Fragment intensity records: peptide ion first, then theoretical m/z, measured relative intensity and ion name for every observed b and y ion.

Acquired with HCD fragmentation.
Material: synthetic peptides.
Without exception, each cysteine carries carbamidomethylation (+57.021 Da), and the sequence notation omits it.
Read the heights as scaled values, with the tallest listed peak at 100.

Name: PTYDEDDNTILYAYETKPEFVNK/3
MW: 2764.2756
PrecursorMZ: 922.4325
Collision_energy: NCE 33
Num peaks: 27
147.113 16 y1
199.108 37 b2
261.156 37 y2
360.224 10 y3
362.171 4 b3
431.245 2 y7²⁺
477.198 23 b4
507.293 13 y4
606.241 11 b5
627.822 8 y10²⁺
663.340 4 y11²⁺
721.268 11 b6
733.388 100 y6
744.872 8 y12²⁺
801.414 8 y13²⁺
861.483 15 y7
950.337 12 b8
962.531 25 y8
1051.385 27 b9
1091.573 17 y9
1164.469 17 b10
1254.636 26 y10
1277.553 10 b11
1325.674 31 y11
1488.737 23 y12
1601.821 17 y13
1714.905 4 y14

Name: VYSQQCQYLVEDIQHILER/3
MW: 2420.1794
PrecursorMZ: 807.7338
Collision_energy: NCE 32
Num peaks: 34
175.119 33 y1
263.139 77 b2
304.162 19 y2
334.198 12 y5²⁺
350.171 18 b3
398.227 5 y6²⁺
417.246 56 y3
454.769 11 y7²⁺
478.230 6 b4
512.283 17 y8²⁺
530.330 35 y4
576.804 26 y9²⁺
606.288 13 b5
626.338 40 y10²⁺
667.389 69 y5
682.880 36 y11²⁺
764.412 38 y12²⁺
766.319 3 b6
795.447 58 y6
828.441 18 y13²⁺
894.377 7 b7
972.486 26 y15²⁺
1023.558 45 y8
1036.515 4 y16²⁺
1057.441 6 b8
1080.031 49 y17²⁺
1152.601 100 y9
1161.563 7 y18²⁺
1170.525 2 b9
1251.669 73 y10
1364.753 48 y11
1527.817 23 y12
1655.875 8 y13
1815.906 5 y14

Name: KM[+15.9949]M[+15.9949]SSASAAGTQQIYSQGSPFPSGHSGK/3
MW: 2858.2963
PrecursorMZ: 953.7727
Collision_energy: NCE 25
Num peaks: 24
204.134 19 y2
291.166 20 y3
428.225 12 y4
485.247 14 y5
592.258 12 b12²⁺
636.802 13 y13²⁺
656.287 69 b13²⁺
669.331 99 y7
712.829 51 b14²⁺
718.334 16 y14²⁺
794.361 13 b15²⁺
816.400 12 y8
826.343 22 b8
897.380 20 b9
913.453 100 y9
930.417 25 b18²⁺
953.458 23 y18²⁺
1000.485 29 y10
1057.506 61 y11
1272.597 42 y13
1292.590 19 y26²⁺
1424.651 21 b14
1435.660 58 y14
1548.744 21 y15

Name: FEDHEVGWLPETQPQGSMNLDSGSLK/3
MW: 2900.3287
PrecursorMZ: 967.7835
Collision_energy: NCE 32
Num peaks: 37
147.113 7 y1
260.197 5 y2
347.229 4 y3
392.145 1 b3
404.250 7 y4
491.282 28 y5
500.712 3 b8²⁺
529.204 8 b4
557.254 2 b9²⁺
605.780 2 b10²⁺
606.309 19 y6
618.798 2 y12²⁺
658.247 28 b5
667.324 66 y13²⁺
670.301 2 b11²⁺
719.393 10 y7
720.825 1 b12²⁺
731.354 1 y14²⁺
757.315 33 b6
814.337 23 b7
833.436 17 y8
894.925 9 y17²⁺
951.467 3 y18²⁺
964.477 14 y9
969.437 1 b17²⁺
1000.416 67 b8
1051.509 13 y10
1108.530 50 y11
1113.500 100 b9
1210.553 1 b10
1236.589 8 y12
1333.642 93 y13
1339.595 5 b11
1440.643 2 b12
1461.700 1 y14
1562.748 3 y15
1568.702 7 b13

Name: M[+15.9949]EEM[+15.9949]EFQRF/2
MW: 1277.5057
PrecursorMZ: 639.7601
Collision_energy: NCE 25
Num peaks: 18
166.086 10 y1
277.085 67 b2
322.187 55 y2
406.128 47 b3
437.200 5 y6²⁺
450.246 48 y3
501.721 7 y7²⁺
553.163 11 b4
557.221 58 b8²⁺
597.314 64 y4
682.206 18 b5
726.357 54 y5
829.274 10 b6
873.392 73 y6
957.333 8 b7
1002.435 100 y7
1113.434 6 b8
1131.478 23 y8

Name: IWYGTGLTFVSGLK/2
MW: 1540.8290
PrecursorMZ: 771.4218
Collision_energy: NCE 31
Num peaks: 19
147.113 5 y1
260.197 1 y2
300.171 81 b2
317.218 3 y3
404.250 15 y4
463.234 4 b3
503.319 7 y5
520.255 4 b4
621.303 1 b5
621.840 1 y12²⁺
650.387 9 y6
714.880 1 y13²⁺
751.435 20 y7
864.519 7 y8
921.540 28 y9
1022.588 16 y10
1079.609 61 y11
1242.673 100 y12
1428.752 2 y13

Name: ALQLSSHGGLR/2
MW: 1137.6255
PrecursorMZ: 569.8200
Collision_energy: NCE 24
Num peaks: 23
175.119 7 y1
185.128 27 b2
288.203 1 y2
313.187 73 b3
345.224 5 y3
357.188 3 y7²⁺
402.246 21 y4
413.730 12 y8²⁺
426.271 16 b4
477.759 100 y9²⁺
513.303 6 b5
534.301 27 y10²⁺
539.305 23 y5
600.335 1 b6
626.337 36 y6
713.369 86 y7
737.394 5 b7
794.416 3 b8
826.453 62 y8
851.437 1 b9
954.512 25 y9
964.521 4 b10
1067.596 1 y10

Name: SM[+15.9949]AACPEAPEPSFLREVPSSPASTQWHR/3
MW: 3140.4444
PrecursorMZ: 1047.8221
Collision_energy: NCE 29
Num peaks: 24
175.119 15 y1
235.075 39 b2
306.112 67 b3
377.149 53 b4
537.180 32 b5
627.305 9 y11²⁺
763.275 5 b7
819.411 3 y14²⁺
834.312 8 b8
875.953 3 y15²⁺
949.487 2 y16²⁺
982.485 7 y8
1041.529 25 y18²⁺
1069.517 3 y9
1154.577 63 y20²⁺
1156.549 5 y10
1190.096 24 y21²⁺
1253.602 26 y11
1254.617 28 y22²⁺
1303.143 100 y23²⁺
1352.671 8 y12
1383.159 23 y24²⁺
1418.677 8 y25²⁺
1454.196 6 y26²⁺

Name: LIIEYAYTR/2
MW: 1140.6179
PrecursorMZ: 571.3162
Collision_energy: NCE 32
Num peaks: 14
175.119 6 y1
227.175 53 b2
255.637 1 y4²⁺
276.167 4 y2
337.169 1 y5²⁺
340.259 4 b3
439.230 9 y3
458.232 1 y7²⁺
469.302 2 b4
510.267 19 y4
673.330 59 y5
802.373 57 y6
915.457 100 y7
1028.541 6 y8

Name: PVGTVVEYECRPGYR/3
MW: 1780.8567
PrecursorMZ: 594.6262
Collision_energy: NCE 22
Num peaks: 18
175.119 1 y1
197.128 28 b2
254.150 5 b3
355.198 5 b4
404.698 5 y6²⁺
454.266 4 b5
492.257 1 y4
550.751 5 y8²⁺
553.334 1 b6
615.272 4 y9²⁺
645.811 1 b11²⁺
664.806 15 y10²⁺
682.377 1 b7
714.340 9 y11²⁺
764.864 5 y12²⁺
793.375 100 y13²⁺
842.909 19 y14²⁺
974.483 1 b9